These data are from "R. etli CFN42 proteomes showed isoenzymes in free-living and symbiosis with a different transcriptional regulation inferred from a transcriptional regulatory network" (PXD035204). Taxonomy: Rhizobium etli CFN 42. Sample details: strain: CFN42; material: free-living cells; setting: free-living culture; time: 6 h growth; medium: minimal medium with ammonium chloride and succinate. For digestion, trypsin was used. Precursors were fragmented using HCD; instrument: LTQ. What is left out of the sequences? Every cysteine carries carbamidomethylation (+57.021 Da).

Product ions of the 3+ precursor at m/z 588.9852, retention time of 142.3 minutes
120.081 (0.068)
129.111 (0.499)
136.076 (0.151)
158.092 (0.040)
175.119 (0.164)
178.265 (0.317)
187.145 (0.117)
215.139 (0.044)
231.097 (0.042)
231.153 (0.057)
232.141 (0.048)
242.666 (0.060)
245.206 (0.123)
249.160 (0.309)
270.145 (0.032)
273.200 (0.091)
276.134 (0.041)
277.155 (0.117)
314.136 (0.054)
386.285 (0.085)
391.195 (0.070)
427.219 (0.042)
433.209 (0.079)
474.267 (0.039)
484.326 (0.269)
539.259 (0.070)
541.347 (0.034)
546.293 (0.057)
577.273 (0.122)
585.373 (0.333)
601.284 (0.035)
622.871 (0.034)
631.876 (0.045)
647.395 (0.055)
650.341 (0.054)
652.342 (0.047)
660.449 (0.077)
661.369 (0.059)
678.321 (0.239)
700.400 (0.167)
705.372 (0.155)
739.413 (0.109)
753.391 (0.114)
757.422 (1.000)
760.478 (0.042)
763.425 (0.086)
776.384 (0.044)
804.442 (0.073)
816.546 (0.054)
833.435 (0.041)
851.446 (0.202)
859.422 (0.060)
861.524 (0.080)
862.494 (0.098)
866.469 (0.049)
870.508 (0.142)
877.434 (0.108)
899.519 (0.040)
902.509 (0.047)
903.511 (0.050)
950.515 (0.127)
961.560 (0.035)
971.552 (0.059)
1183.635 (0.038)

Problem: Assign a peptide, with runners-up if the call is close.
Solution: IYSSITETIGDTPLVR (99%)

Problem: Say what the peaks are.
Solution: y1 +R = 175.119, y4 +PLV = 484.326, y4 2+ = 242.666, y5 +T = 585.373, y6 +D = 700.400, y7 +G = 757.422, y8 +I = 870.508, y9 +T = 971.552, b2 +IY = 277.155, y1-NH3 = 158.092, y7-H2O = 739.413, y11-H2O = 1183.635, b4-H2O = 433.209, b5-H2O = 546.293, b7-H2O = 776.384, b8-H2O = 877.434, a2 = 249.160, internal IT-CO = 187.145, internal IT = 215.139, internal TE = 231.097, internal DTP = 314.136, internal DTPL = 427.219, immonium Y = 136.076

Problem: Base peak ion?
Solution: The peak at m/z 757.422 is the ion y7, which here means the last 7 residues (GDTPLVR), charge 1+.